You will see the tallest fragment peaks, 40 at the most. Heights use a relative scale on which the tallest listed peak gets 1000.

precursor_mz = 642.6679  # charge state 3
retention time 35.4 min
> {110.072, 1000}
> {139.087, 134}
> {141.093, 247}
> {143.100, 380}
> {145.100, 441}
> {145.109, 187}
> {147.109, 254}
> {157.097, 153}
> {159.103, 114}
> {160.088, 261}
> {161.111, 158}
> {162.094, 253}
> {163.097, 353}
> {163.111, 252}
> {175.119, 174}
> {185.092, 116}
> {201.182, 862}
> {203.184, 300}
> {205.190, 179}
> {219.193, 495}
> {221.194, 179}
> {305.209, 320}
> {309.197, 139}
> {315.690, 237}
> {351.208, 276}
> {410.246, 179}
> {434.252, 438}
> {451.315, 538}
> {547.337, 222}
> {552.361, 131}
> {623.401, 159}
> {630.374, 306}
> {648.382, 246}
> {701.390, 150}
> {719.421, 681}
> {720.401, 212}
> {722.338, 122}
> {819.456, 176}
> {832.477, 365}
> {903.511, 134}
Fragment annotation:
451.315,y1
552.361,y2
623.401,y3
110.072,imm. H
Possible peptides:
* (itraq8)-WC(cam)AVSEHEATK(itraq8) (prob. 0.90)
Modified residues: an iTRAQ 8-plex tag on the N-terminus, carbamidomethylation on C2 and an iTRAQ 8-plex tag on K11 | Molecular formula: C70[13C]14H132N22[15N]2O25S | Error: -5.6 ppm | From protein: Serotransferrin (TF, P02787) | Position in protein: 27-37 | Organism: Homo sapiens | Order not fixed by the main ion series: W1-E8

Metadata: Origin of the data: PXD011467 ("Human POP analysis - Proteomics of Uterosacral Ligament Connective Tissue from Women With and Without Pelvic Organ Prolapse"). Biological source: Homo sapiens. The sample: material: uterosacral ligament connective tissue. Digestion of the proteins employed trypsin. Mass spectrometer used: Q Exactive.